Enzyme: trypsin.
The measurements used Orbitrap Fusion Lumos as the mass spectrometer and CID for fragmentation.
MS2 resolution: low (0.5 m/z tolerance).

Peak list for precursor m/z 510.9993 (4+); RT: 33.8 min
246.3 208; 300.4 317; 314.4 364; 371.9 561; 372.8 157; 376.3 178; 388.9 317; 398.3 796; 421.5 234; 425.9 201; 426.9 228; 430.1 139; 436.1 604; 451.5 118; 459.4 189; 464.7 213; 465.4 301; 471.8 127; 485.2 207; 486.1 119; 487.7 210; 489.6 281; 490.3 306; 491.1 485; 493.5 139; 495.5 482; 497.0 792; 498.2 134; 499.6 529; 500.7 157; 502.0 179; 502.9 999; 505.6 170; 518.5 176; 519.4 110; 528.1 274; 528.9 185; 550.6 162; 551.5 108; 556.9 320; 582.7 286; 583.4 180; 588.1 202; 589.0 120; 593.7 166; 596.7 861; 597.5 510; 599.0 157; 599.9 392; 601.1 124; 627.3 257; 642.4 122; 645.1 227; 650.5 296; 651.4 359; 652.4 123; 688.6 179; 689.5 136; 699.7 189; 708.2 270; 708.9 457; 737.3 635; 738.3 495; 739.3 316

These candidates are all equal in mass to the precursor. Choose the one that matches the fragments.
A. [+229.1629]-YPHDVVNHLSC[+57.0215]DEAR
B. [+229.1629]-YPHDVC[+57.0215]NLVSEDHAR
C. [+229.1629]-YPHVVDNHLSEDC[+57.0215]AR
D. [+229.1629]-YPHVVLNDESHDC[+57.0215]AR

Chosen: A ([+229.1629]-YPHDVVNHLSC[+57.0215]DEAR).

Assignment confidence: 0.99
Explained peaks:
  246.3 y2
  737.3 y6
  425.9 y7(2+)
  627.3 b3
  314.4 b3(2+)
  371.9 b4(2+)
  421.5 b5(2+)
  528.1 b7(2+)
  596.7 b8(2+)
  490.3 y4 or b2
  650.5 y11(2+) or y5